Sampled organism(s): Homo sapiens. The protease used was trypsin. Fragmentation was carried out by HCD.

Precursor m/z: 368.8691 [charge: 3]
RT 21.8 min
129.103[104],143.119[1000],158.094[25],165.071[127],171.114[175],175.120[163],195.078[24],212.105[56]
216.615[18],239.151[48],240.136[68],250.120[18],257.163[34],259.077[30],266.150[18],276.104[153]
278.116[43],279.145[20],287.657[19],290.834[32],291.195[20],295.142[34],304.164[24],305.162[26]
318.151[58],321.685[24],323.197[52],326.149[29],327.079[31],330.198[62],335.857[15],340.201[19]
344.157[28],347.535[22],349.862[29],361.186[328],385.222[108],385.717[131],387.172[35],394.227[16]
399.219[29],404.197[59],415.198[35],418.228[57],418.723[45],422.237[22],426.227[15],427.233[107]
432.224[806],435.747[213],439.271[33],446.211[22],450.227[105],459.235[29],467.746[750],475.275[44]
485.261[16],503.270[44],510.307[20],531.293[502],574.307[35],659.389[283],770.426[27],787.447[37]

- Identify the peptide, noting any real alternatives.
  GIM[Oxidation]QKVAGER
Est. probability: 99%

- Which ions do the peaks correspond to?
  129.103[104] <?>,143.119[1000] <a2+>,158.094[25] <y1-NH3+>,165.071[127] <?>,171.114[175] <b2+>,175.120[163] <y1+>,195.078[24] <?>,212.105[56] <?>
216.615[18] <y4++>,239.151[48] <?>,240.136[68] <?>,250.120[18] <?>,257.163[34] <internal-QK>,259.077[30] <?>,266.150[18] <y5++>,276.104[153] <internal-M[Oxidation]Q>
278.116[43] <?>,279.145[20] <b5-NH3++>,287.657[19] <b5++>,290.834[32] <?>,291.195[20] <?>,295.142[34] <?>,304.164[24] <y2+>,305.162[26] <?>
318.151[58] <b3+>,321.685[24] <y6-NH3++>,323.197[52] <?>,326.149[29] <?>,327.079[31] <?>,330.198[62] <y6++>,335.857[15] <?>,340.201[19] <?>
344.157[28] <y3-NH3+>,347.535[22] <parent-CH4SO+++>,349.862[29] <y9+++>,361.186[328] <y3+>,385.222[108] <y7-H2O++>,385.717[131] <y7-NH3++>,387.172[35] <?>,394.227[16] <y7++>
399.219[29] <?>,404.197[59] <internal-M[Oxidation]QK>,415.198[35] <y4-NH3+>,418.228[57] <?>,418.723[45] <?>,422.237[22] <?>,426.227[15] <?>,427.233[107] <?>
432.224[806] <y4+>,435.747[213] <y8-CH4SO++>,439.271[33] <?>,446.211[22] <b4+>,450.227[105] <?>,459.235[29] <y8-NH3++>,467.746[750] <y8++>,475.275[44] <?>
485.261[16] <?>,503.270[44] <internal-M[Oxidation]QKV>,510.307[20] <b5-CH4SO+>,531.293[502] <y5+>,574.307[35] <b5+>,659.389[283] <y6+>,770.426[27] <y7-NH3+>,787.447[37] <y7+>